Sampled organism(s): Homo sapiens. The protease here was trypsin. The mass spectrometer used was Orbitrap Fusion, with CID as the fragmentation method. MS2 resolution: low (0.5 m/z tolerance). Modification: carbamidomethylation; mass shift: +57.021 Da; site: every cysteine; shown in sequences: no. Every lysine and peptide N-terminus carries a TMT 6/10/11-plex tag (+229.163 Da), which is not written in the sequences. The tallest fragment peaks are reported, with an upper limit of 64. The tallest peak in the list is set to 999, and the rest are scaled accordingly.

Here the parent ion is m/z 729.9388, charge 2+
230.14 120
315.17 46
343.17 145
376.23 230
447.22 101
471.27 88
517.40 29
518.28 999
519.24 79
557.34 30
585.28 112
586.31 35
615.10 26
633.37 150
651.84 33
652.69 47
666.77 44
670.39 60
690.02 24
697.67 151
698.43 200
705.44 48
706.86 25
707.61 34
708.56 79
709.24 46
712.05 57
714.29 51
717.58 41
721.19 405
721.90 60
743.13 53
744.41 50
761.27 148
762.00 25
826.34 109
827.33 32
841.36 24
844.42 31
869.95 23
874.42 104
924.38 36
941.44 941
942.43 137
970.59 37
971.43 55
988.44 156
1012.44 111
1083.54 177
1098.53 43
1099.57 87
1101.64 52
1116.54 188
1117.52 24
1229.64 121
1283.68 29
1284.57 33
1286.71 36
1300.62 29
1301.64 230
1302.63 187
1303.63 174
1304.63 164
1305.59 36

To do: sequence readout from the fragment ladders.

The precursor ion (m/z 729.9388, charge 2+) has a neutral mass of 1457.863 Da.

Start at 19.018 (water plus a proton) and follow the y series from the C-terminus:
y1 376.23: +357.21 = K(+229.16)
y2 447.22: +70.99 = A
y3 518.28: +71.06 = A
y4 633.37: +115.09 = D
y5 761.27: +127.90 = Q
y6 874.42: +113.15 = L/I
y7 988.44: +114.02 = N
y8 1116.54: +128.10 = Q
The last y ion falls 342.33 short of MH+, which corresponds to L/I with the terminal +229.16

b series, N-terminal residue first, counted from a proton (1.007):
b1 343.17: +342.16 = L/I with the terminal +229.16
b2 471.27: +128.10 = Q
b3 585.28: +114.01 = N
b4 698.43: +113.15 = L/I
b5 826.34: +127.91 = Q
b6 941.44: +115.10 = D
b7 1012.44: +71.00 = A
b8 1083.54: +71.10 = A
Interval from the last b ion to the full peptide (MH+ less H2O): 357.32 = K(+229.16)

Calculated mass 1457.861 Da; matched peptide LQNLQDAAK. The mass differences alone cannot distinguish L from I.

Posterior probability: 0.99
Assignments: a1 = 315.17; b1 = 343.17; y1 = 376.23; y2 = 447.22; b2 = 471.27; y3 = 518.28; y3 isotope = 519.24; a3 = 557.34; b3 = 585.28; b3 isotope = 586.31; y4 = 633.37; a4 = 670.39; b4 = 698.43; p-H2O^2+ = 721.19; y5-NH3 = 744.41; y5 = 761.27; b5 = 826.34; b5 isotope = 827.33; y6 = 874.42; b6-NH3 = 924.38; b6 = 941.44; b6 isotope = 942.43; y7-H2O = 970.59; y7-NH3 = 971.43; y7 = 988.44; b7 = 1012.44; b8 = 1083.54; y8-H2O = 1098.53; y8-NH3 = 1099.57; y8 = 1116.54; y8 isotope = 1117.52